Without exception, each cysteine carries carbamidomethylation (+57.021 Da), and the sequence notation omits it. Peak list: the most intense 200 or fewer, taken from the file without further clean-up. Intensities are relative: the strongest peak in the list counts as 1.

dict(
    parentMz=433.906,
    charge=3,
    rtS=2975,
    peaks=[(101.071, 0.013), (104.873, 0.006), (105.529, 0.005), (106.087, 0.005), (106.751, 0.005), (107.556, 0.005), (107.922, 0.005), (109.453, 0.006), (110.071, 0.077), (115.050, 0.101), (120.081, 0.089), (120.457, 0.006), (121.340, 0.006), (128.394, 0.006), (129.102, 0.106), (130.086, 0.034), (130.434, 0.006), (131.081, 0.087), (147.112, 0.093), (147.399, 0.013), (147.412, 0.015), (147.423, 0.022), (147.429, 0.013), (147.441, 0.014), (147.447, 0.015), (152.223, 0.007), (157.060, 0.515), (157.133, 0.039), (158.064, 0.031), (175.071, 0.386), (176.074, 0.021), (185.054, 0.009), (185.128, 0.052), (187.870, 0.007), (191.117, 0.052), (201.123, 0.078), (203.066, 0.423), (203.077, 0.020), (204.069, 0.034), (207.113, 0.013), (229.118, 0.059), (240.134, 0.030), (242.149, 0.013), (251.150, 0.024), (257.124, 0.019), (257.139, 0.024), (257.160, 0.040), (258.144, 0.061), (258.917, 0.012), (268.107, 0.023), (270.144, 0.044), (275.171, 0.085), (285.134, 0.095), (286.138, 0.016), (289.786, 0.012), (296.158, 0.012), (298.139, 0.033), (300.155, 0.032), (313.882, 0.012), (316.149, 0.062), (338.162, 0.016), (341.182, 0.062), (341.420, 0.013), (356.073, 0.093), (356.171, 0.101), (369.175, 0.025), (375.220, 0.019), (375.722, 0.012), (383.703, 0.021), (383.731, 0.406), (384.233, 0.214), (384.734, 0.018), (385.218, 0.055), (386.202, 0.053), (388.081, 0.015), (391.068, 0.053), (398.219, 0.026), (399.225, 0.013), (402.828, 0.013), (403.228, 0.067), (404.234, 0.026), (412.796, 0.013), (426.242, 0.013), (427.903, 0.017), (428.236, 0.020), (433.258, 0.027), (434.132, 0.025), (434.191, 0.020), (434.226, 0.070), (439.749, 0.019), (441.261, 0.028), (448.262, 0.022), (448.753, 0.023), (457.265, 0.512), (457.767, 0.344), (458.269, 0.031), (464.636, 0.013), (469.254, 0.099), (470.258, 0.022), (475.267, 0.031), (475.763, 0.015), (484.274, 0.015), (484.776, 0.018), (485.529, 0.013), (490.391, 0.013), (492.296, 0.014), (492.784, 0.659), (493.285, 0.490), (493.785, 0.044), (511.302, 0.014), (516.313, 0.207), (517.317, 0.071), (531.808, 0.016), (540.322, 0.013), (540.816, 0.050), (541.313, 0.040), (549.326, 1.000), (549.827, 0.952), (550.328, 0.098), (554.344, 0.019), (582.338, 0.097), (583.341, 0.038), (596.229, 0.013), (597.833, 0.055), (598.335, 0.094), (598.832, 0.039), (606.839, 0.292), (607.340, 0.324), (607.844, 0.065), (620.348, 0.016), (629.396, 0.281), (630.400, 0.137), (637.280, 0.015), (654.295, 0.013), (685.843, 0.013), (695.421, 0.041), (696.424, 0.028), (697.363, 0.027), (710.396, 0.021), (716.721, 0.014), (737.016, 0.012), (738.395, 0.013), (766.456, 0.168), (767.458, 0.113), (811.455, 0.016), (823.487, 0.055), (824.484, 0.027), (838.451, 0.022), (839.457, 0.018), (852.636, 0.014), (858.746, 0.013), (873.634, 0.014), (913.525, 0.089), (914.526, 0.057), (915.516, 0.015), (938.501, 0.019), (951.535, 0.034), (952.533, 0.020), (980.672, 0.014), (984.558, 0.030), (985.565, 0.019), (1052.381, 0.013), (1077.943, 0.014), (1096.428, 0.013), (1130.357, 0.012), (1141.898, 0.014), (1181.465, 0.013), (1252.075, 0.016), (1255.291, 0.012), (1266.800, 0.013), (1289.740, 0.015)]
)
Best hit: SDLAFHLLQQK
Match confidence: firm
Modified residues: none | Chemical formula: C59H94N16O17 | Calculated mass: 1298.6983 Da | Matched intensity: 78% | Bond coverage: 10 of 10 | Observed mass: 1298.696 Da | Residues the ladder does not order: none
Annotated peaks:
101.071,imm. Q
110.071,imm. H
120.081,imm. F
129.102,y1-H2O
130.086,y1-NH3
147.112,y1
157.133,int LA-CO
175.071,a2
176.074,a2 isotope
185.054,b2-H2O
185.128,int LA
201.123,int DL-CO
203.066,b2
204.069,b2 isotope
229.118,int DL
242.149,int LQ
251.150,int HL
257.124,int QQ
257.139,int FH-CO
257.160,y2-H2O
258.144,y2-NH3
275.171,y2
285.134,int FH
286.138,int FH isotope
298.139,b3-H2O
300.155,int DLA
316.149,b3
356.171,int AFH
369.175,b4-H2O
375.220,y6-NH3²⁺
375.722,y6-NH3²⁺ isotope
383.731,y6²⁺
384.233,y6²⁺ isotope
384.734,y6²⁺ 2nd isotope
385.218,y3-H2O
386.202,y3-NH3
398.219,int FHL
399.225,int FHL isotope
403.228,y3
404.234,y3 isotope
427.903,parent-H2O³⁺
428.236,parent-H2O³⁺ isotope
448.753,y7-NH3²⁺
457.265,y7²⁺
457.767,y7²⁺ isotope
458.269,y7²⁺ 2nd isotope
469.254,int LAFH
470.258,int LAFH isotope
484.274,y8-NH3²⁺
484.776,y8-NH3²⁺ isotope
492.784,y8²⁺
493.285,y8²⁺ isotope
493.785,y8²⁺ 2nd isotope
511.302,int FHLL
516.313,y4
517.317,y4 isotope
540.816,y9-NH3²⁺
541.313,y9-NH3²⁺ isotope
549.326,y9²⁺
549.827,y9²⁺ isotope
550.328,y9²⁺ 2nd isotope
597.833,y10-H2O²⁺
606.839,y10²⁺
607.340,y10²⁺ isotope
607.844,y10²⁺ 2nd isotope
629.396,y5
630.400,y5 isotope
766.456,y6
767.458,y6 isotope
913.525,y7
914.526,y7 isotope
984.558,y8
985.565,y8 isotope

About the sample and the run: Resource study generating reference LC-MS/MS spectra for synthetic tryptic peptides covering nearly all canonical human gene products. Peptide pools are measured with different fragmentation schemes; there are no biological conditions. Sample details: run type: standard. Fragmentation by HCD. These are synthetic peptides, not a digest.